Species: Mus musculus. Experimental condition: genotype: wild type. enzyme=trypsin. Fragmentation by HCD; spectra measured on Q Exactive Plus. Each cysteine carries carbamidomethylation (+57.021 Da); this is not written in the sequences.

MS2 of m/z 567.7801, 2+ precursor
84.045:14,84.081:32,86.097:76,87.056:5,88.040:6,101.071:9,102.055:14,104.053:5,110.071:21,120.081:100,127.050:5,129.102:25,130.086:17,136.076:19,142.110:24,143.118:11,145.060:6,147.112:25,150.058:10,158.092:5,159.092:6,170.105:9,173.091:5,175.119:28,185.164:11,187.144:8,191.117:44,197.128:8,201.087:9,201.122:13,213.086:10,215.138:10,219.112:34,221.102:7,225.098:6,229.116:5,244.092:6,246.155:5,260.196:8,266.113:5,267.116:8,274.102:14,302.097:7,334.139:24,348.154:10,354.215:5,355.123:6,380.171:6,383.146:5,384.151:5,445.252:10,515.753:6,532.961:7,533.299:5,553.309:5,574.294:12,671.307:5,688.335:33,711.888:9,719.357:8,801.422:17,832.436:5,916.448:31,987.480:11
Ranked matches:
- FAN[Deamidated]LNEQAAR: 99%
Calculated mass: 1133.5465 Da; Matched intensity: 54%; Protein: Alpha-internexin (Ina, P46660); Position in protein: 291-300; Organism: Mus musculus; Precursor neutral mass: 1133.546 Da; Order not fixed by the main ion series: Q7-A8
Marked peaks:
immonium E-H2O	84.045
immonium L/I	86.097
immonium N	87.056
immonium Q	101.071
immonium E	102.055
immonium F	120.081
y1-NH3	158.092
y1	175.119
a2	191.117
int N[Deamidated]L-CO	201.122
b2	219.112
int N[Deamidated]L	229.116
int NE	244.092
y2	246.155
b3	334.139
y4	445.252
y5	574.294
y6-NH3	671.307
y6	688.335
y7	801.422
y8	916.448
y9	987.480